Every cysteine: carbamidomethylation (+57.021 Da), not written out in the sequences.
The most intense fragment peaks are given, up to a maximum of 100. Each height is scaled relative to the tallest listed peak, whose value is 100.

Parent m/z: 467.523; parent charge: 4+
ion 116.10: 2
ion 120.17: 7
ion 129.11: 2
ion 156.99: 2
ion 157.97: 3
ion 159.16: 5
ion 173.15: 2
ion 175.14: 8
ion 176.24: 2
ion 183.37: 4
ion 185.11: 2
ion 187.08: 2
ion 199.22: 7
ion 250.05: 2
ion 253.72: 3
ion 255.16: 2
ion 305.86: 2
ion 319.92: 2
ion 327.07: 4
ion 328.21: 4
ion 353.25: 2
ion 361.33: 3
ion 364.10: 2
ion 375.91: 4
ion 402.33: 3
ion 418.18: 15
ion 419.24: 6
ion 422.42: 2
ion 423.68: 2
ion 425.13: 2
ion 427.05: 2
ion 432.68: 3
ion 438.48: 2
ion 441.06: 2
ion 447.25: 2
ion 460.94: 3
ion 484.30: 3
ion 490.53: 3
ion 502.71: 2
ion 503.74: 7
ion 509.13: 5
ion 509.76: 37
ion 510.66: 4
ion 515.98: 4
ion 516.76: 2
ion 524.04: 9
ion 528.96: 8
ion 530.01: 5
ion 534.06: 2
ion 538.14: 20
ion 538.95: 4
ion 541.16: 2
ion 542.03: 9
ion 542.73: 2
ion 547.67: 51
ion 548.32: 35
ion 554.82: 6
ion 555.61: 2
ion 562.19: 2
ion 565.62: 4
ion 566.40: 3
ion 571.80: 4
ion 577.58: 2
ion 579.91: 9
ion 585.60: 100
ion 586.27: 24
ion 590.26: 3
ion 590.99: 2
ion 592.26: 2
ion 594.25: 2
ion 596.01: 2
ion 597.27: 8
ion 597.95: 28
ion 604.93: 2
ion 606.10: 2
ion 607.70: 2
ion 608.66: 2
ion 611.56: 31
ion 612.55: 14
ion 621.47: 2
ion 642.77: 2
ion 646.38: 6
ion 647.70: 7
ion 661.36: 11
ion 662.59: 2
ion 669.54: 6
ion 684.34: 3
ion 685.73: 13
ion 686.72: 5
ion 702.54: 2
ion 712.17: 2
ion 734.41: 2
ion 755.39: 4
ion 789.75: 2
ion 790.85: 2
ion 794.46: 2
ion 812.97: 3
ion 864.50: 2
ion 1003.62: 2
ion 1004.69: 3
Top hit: LIDRPIRPLFVEGWR, 99%
Monoisotopic mass: 1866.0628 Da
Species: Methylorubrum extorquens
Neutral mass: 1866.063 Da
Peaks accounted for: {"120.17": "imm. F", "159.16": "imm. W", "175.14": "y(1)", "199.22": "a(2)", "361.33": "y(2)", "418.18": "y(3)", "419.24": "y(3)+i", "509.76": "y(12)^3", "538.14": "b(9)^2", "542.03": "y(13)-H2O^3 or y(13)-NH3^3", "547.67": "y(13)^3", "585.60": "y(14)^3", "611.56": "b(10)^2", "646.38": "y(5)", "661.36": "b(11)^2", "685.73": "y(11)^2", "864.50": "b(7)", "1003.62": "y(8)"}

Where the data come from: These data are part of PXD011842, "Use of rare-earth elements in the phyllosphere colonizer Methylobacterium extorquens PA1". The sample material stems from Methylorubrum extorquens PA1. Recorded for this sample: strain: PA1; material: bacterial cells; setting: in planta (Arabidopsis thaliana phyllosphere). Digest: trypsin. The fragmentation method was HCD, and the measurements were made on Orbitrap Fusion. Expect fragment mass errors of up to 0.5 m/z.